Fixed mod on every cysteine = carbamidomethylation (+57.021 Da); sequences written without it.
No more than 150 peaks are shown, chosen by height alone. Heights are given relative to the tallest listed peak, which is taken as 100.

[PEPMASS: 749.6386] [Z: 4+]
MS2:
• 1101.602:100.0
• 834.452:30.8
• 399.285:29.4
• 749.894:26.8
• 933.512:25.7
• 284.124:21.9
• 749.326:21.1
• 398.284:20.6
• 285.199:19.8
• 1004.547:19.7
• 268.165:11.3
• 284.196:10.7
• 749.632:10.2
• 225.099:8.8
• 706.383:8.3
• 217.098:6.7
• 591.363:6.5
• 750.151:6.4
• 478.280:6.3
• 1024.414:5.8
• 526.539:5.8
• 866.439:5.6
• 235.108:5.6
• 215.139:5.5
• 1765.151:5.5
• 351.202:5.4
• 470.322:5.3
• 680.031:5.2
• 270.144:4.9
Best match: TPECPSHTQPLGVYLLTPAVQDLW(kyn)LR (40%); else something else (60%)
Assigned peaks: int(LT) = 215.139; int(SH) = 225.099; int(PLG) = 268.165; int(TPA) = 270.144; y3 = 478.280; y4 = 591.363; y5 = 706.383; precursor^4 = 749.632; y6 = 834.452; y7 = 933.512; y8 = 1004.547; y9 = 1101.602

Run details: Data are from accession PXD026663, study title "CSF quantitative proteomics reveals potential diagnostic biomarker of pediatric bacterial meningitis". The sample is from Homo sapiens. Experimental condition: material: cerebrospinal fluid. The proteins underwent trypsin digestion. Spectra from Q Exactive. Peaks come from MaxQuant's processed lists, in which most multiply charged fragments are given as 1+.